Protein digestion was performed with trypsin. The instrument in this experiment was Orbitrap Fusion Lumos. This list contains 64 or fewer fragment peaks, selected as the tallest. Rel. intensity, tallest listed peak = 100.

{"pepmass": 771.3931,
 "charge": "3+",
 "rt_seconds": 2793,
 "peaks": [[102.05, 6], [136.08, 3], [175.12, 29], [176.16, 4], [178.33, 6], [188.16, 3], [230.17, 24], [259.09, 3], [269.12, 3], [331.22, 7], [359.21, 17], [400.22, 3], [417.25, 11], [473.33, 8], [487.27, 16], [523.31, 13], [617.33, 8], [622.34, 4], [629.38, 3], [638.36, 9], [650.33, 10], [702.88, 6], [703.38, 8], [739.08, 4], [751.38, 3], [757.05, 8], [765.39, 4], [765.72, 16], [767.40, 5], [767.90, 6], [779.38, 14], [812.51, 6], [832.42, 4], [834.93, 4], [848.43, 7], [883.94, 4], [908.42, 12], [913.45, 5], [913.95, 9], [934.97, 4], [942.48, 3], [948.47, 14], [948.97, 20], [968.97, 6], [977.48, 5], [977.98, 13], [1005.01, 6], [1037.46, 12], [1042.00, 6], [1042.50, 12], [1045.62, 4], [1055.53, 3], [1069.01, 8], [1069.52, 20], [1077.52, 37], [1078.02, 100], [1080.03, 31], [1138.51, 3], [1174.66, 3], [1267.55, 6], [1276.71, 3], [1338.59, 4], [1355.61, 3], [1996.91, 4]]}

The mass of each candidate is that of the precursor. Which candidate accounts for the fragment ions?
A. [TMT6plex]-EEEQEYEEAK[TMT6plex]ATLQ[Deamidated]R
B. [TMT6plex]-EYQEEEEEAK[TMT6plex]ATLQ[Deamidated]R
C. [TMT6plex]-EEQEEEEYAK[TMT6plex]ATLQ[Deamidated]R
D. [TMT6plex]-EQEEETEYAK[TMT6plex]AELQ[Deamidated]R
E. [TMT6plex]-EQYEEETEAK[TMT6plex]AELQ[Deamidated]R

E; [TMT6plex]-EQYEEETEAK[TMT6plex]AELQ[Deamidated]R. b and y ions matched to peaks: 10 for A, 14 for B, 7 for C, 16 for D and 24 for E.

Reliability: 99%
Fragment assignments: 175.12 -> y1, 230.17 -> cleaved tag, 948.97 -> b12++ iso1, 359.21 -> b1, 765.72 -> parent-NH3+++, 487.27 -> b2, 779.38 -> b4, 948.47 -> b12++, 523.31 -> y7++, 908.42 -> b5, 1037.46 -> b6, 417.25 -> y3, 650.33 -> b3, 913.95 -> y13++ iso1, 638.36 -> y9++, 703.38 -> y10++ iso1, 617.33 -> y5, 848.43 -> b10++, 331.22 -> a1, 767.90 -> y11++ iso1, 1005.01 -> b13++, 1267.55 -> b8, 702.88 -> y10++, 968.97 -> y14-NH3++, 102.05 -> imm. E, 767.40 -> y11++, 977.48 -> y14++, 913.45 -> y13++, 1045.62 -> y7, 765.39 -> parent-H2O+++, 883.94 -> b11++, 622.34 -> a3, 1338.59 -> b9, 1138.51 -> b7, 259.09 -> internal EE, 629.38 -> internal EAK[TMT6plex]A, 751.38 -> a4, 136.08 -> imm. Y, 400.22 -> y3-NH3, 1174.66 -> y8